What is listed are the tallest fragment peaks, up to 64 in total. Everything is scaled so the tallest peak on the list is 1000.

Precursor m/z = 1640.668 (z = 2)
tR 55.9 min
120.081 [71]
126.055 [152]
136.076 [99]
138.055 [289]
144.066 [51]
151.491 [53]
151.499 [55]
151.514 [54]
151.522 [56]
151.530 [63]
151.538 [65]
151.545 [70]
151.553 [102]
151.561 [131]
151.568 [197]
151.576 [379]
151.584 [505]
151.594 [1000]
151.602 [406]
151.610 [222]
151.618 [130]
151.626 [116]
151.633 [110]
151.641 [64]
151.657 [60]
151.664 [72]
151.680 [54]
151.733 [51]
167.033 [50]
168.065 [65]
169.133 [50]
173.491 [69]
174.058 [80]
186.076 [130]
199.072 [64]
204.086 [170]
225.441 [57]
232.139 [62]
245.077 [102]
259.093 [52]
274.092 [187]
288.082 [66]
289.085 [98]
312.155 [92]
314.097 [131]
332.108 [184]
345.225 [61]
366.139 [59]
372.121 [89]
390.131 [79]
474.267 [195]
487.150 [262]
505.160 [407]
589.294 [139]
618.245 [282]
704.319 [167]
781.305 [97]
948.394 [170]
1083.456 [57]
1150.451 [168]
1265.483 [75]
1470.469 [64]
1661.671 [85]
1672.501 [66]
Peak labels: y2 +GR at 232.14, y3 +L at 345.23, y4 +E at 474.27, y5 +D at 589.29, y6 +D at 704.32, y8 +ED at 948.39, y10 +SD at 1150.45, y11 +D at 1265.48, y15 at 1661.67, b1 +[+42.0106]-M at 174.06, b2 +D at 289.09, b3 +T at 390.13, b4 +D at 505.16, b5 +L at 618.25, b6 +Y at 781.31, b3-H2O at 372.12, b4-H2O at 487.15, internal-DTD-H2O at 314.10, internal-DTD at 332.11, imm F at 120.08, imm Y at 136.08
Best candidate: [+42.0106]-MDTDLYDEFGNYIGPELDSDEDDDELGR, high
Mods: acetylation on the N-terminus
Chemical formula: C138H198N32O59S
Explained intensity: 34%
Cleavages seen: 15 of 27
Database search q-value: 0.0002
Observed mass: 3279.321 Da

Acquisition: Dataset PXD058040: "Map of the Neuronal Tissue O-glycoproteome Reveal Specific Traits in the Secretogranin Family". The biological material was derived from Homo sapiens. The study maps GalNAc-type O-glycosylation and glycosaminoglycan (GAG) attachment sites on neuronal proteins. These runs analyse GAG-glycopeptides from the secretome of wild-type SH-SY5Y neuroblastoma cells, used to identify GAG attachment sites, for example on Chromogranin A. Experimental condition: strain: SH-SY5Y; material: conditioned culture medium (secretome); genotype: wild type; medium: serum-free RPMI. Enzyme: trypsin. Fragmentation by HCD; spectra measured on Orbitrap Fusion.